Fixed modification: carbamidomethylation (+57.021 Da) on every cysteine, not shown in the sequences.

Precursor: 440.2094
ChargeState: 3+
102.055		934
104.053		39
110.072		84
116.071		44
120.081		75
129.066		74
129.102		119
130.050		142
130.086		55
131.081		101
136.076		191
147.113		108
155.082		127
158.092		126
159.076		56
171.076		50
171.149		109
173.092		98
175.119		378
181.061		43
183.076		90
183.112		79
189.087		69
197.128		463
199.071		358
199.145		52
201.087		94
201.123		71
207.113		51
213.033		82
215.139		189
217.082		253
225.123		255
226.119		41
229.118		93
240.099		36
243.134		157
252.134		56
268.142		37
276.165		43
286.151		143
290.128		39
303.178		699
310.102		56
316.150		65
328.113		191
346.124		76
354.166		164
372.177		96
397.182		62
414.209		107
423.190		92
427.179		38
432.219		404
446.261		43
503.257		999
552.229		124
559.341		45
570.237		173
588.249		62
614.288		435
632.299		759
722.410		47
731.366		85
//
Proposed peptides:
1) ELESEVEAEQR: secure
Modifications: none
Formula: C53H87N15O24
Precursor error: +1.2 ppm
Share of listed intensity explained: 73%
Measured neutral mass: 1317.606 Da
Peaks accounted for:
y1: 175.12
y2: 303.18
y3: 432.22
y4: 503.26
y4^2: 252.13
y5: 632.30
y6: 731.37
b2: 243.13
b3: 372.18
b5: 588.25
y1-NH3: 158.09
y2-NH3: 286.15
y3-H2O: 414.21
y5-H2O: 614.29
b2-H2O: 225.12
b3-H2O: 354.17
b5-H2O: 570.24
a1: 102.06
a2: 215.14
EA-CO internal: 173.09
EA-H2O internal: 183.08
ES-CO internal: 189.09
ES-H2O internal: 199.07
EA internal: 201.09
EV-CO internal: 201.12
ES internal: 217.08
EV internal: 229.12
SEV internal: 316.15
ESE-H2O internal: 328.11
ESE internal: 346.12

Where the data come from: Species sampled: Danio rerio. Proteolysis was carried out with trypsin. The mass spectrometer used for acquisition was Q Exactive. Where isotope peaks gave a fragment's charge, it was converted to its singly charged m/z.